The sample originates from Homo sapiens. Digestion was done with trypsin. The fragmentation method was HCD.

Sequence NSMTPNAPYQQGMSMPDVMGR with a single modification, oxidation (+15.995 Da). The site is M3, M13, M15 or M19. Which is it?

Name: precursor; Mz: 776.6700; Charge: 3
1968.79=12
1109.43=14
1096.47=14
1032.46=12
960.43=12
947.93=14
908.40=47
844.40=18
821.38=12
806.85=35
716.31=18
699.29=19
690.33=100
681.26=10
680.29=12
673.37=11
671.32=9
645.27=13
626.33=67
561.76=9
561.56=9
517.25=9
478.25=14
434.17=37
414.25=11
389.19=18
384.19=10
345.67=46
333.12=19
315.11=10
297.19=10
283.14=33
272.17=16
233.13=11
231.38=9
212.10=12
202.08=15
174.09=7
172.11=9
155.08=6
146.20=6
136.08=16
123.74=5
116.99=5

The modification is on M19: NSMTPNAPYQQGMSMPDVM(ox)GR. The fragment evidence, y6++ at 345.67, y4 at 478.25 and y6 at 690.33, agrees with M19 but not with M15. A fit to y6++ at 345.67, y6 at 690.33 and y8 at 908.40 is obtained with M19 and not with M13. Compatible with y6++ at 345.67, y6 at 690.33 and y8 at 908.40: M19. Not compatible: M3.

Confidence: very strong
Fragment annotation: 478.25 = y4; 690.33 = y6; 345.67 = y6++; 821.38 = y7; 908.40 = y8; 1096.47 = y10; 806.85 = y14++; 947.93 = y17++; 202.08 = b2; 333.12 = b3; 434.17 = b4; 645.27 = b6; 716.31 = b7; 414.25 = y4-CH4SO; 626.33 = y6-CH4SO; 844.40 = y8-CH4SO; 315.11 = b3-H2O; 699.29 = b7-NH3; 174.09 = a2; 212.10 = internal PN; 283.14 = internal PNA; 384.19 = internal TPNA; 389.19 = internal PYQ; 517.25 = internal PYQQ; 671.32 = internal PNAPYQ; 136.08 = immonium Y